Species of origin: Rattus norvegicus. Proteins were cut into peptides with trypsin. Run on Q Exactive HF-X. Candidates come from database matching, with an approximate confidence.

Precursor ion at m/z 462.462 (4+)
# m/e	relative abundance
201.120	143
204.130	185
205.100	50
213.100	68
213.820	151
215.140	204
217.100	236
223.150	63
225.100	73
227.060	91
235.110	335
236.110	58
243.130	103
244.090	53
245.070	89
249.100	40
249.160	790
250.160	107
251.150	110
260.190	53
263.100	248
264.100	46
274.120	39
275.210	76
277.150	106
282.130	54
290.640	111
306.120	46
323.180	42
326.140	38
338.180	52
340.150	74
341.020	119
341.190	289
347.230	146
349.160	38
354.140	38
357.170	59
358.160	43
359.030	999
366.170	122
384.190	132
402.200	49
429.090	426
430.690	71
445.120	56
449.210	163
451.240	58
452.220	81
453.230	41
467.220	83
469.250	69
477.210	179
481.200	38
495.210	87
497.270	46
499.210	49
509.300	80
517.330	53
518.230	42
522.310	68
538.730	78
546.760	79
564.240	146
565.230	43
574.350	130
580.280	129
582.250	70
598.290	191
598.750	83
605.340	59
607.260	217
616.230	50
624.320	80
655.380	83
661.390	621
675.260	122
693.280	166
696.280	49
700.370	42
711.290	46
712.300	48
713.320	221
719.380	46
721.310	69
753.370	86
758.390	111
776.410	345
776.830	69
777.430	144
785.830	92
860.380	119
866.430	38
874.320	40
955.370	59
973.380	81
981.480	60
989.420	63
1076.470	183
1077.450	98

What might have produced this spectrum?
#1 YLEDLHSEFDEQHGK | confident

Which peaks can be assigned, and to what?
y2: 204.130
a2: 249.160
b2: 277.150
y5-H2O^2: 290.640
y3-H2O: 323.180
int(LHS): 338.180
y3: 341.190
int(HSE): 354.140
y6^2: 357.170
int(LED): 358.160
y7^2: 430.690
y4-H2O: 451.240
y4-NH3: 452.220
int(LHSE): 467.220
y4: 469.250
y8^2: 495.210
y9^2: 538.730
y5-H2O: 580.280
y5: 598.290
y10-NH3^2: 598.750
y10^2: 607.260
y6-NH3: 696.280
y12-H2O^2: 712.300
y6: 713.320
y12^2: 721.310
b6-H2O: 753.370
y13-H2O^2: 776.830
y13^2: 785.830
y7: 860.380
y8: 989.420
y9: 1076.470